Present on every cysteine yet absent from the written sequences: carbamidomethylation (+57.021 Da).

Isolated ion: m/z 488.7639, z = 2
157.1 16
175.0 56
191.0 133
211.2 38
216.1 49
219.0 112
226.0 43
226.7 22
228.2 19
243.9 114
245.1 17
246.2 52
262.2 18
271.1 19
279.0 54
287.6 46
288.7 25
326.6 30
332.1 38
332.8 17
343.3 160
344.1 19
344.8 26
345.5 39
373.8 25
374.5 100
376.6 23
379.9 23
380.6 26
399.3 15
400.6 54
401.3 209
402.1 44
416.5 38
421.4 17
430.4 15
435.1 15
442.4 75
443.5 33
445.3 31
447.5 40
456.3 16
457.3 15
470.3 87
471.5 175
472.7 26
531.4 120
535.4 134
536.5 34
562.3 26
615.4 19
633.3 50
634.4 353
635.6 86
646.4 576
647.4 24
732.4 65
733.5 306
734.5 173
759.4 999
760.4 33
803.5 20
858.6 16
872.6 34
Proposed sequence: NEVVNFVR (98%)
Modifications: none
Chemical formula: C43H69N13O13
Precursor error: -0.5 ppm
Explained intensity: 30%
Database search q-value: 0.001
Taxon: Streptomyces lividans
Observed mass: 975.513 Da
Fragment assignments:
175.0	y1
216.1	a2
226.0	b2-H2O
243.9	b2
343.3	b3
442.4	b4
535.4	y4
536.5	y4 isotope
634.4	y5
635.6	y5 isotope
733.5	y6
734.5	y6 isotope

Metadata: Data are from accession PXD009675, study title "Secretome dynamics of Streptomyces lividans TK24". The sample material stems from Streptomyces lividans TK24. The study follows how the secreted proteome of Streptomyces lividans TK24 changes with growth medium and growth phase. Cultures were grown in minimal medium, minimal medium with casamino acids, nutrient broth or phage medium. Culture supernatants were sampled in mid-log, late-log and stationary phase, with biological replicates. The sample: strain: TK24; material: culture supernatant (secretome); medium: minimal medium; time: late-log exponential phase; method: in-solution digestion. The proteins had been digested by trypsin. Note that fragmentation was by CID. Fragment masses are of low resolution, good to about 0.5 m/z.